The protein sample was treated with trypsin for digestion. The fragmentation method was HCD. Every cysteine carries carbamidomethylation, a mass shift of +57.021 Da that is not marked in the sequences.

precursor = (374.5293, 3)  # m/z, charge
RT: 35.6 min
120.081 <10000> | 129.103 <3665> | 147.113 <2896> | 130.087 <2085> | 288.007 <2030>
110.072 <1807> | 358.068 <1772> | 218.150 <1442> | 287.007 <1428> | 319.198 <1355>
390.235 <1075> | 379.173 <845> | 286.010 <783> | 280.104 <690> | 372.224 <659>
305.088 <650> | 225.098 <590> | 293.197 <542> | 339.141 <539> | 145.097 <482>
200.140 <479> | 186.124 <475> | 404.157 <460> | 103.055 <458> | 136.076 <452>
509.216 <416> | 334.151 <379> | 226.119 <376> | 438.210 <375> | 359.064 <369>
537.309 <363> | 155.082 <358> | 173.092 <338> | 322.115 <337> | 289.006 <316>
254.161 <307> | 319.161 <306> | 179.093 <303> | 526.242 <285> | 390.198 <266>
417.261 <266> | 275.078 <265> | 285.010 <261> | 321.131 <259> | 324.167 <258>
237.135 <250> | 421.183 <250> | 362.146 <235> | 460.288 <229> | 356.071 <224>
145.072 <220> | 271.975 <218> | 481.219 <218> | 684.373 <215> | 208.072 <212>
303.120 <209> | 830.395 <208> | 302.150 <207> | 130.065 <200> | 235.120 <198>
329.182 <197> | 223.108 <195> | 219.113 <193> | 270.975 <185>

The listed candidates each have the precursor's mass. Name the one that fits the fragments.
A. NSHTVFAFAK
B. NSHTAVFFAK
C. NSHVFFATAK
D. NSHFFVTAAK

NSHVFFATAK, choice C.

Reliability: 0.99
Assignments:
- 120.081: immonium F
- 129.103: y1-H2O
- 147.113: y1
- 130.087: y1-NH3
- 110.072: immonium H
- 218.150: y2
- 319.198: y3
- 390.235: y4
- 372.224: y4-H2O
- 225.098: internal SH
- 339.141: b3
- 145.097: internal AT-CO
- 200.140: y2-H2O
- 438.210: b4
- 537.309: y5
- 155.082: internal AT-H2O
- 173.092: internal AT
- 322.115: b3-NH3
- 321.131: b3-H2O
- 324.167: internal SHV
- 237.135: internal HV
- 421.183: b4-NH3
- 684.373: y6
- 219.113: internal FA